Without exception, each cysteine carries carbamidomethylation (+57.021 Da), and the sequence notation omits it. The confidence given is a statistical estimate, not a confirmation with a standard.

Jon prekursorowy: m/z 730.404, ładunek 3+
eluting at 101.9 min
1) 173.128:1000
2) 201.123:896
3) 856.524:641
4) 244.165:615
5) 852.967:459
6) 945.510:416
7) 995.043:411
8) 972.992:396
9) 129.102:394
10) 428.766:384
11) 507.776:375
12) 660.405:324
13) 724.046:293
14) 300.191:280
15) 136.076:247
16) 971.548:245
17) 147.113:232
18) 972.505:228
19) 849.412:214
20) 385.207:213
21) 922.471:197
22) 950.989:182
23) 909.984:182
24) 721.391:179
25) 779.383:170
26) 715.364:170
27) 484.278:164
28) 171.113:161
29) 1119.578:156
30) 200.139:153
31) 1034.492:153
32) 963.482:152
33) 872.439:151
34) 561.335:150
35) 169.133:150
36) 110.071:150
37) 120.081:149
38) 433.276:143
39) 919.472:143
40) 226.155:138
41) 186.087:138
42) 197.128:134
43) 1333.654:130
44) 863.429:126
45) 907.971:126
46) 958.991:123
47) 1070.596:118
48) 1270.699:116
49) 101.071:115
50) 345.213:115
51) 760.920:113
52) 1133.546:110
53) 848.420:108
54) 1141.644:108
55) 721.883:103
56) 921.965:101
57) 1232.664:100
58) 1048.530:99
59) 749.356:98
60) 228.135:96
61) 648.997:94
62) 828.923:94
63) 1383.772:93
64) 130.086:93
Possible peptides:
#1 SLVANPSHLEAVDPVVQGKTK 0.99
Calculated monoisotopic mass: 2188.1852 Da; From protein: 2-oxoglutarate dehydrogenase-like, mitochondrial (OGDHL, Q9ULD0); Residues: 356-376; Organism: Homo sapiens; Peptide ends: one end was not made by the enzyme
Fragment assignments: 173.128 (a(2)); 201.123 (b(2)); 856.524 (y(8)); 852.967 (y(16)²⁺); 945.510 (y(18)²⁺); 995.043 (y(19)²⁺); 129.102 (y(1)-H2O); 428.766 (y(8)²⁺); 660.405 (y(6)); 300.191 (b(3)); 971.548 (y(9)); 147.113 (y(1)); 909.984 (y(17)²⁺); 171.113 (internal VA); 1119.578 (b(11)); 200.139 (internal VQ-CO); 561.335 (y(5)); 169.133 (internal PV-CO); 110.071 (Imm-H); 433.276 (y(4)); 186.087 (internal AN); 197.128 (internal PV); 1270.699 (y(12)); 101.071 (Imm-Q); 760.920 (y(14)²⁺); 1141.644 (y(11)); 1048.530 (b(10)); 228.135 (internal VQ); 1383.772 (y(13)); 130.086 (y(1)-NH3)

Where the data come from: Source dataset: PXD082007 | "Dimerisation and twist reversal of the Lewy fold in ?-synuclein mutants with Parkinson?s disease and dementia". The material is from Homo sapiens. Conditions of this sample: material: brain; extract: sarkosyl-insoluble fraction; method: label-free LC-MS/MS, Q Exactive Plus. Protease for the digest: trypsin. Fragmentation used: HCD.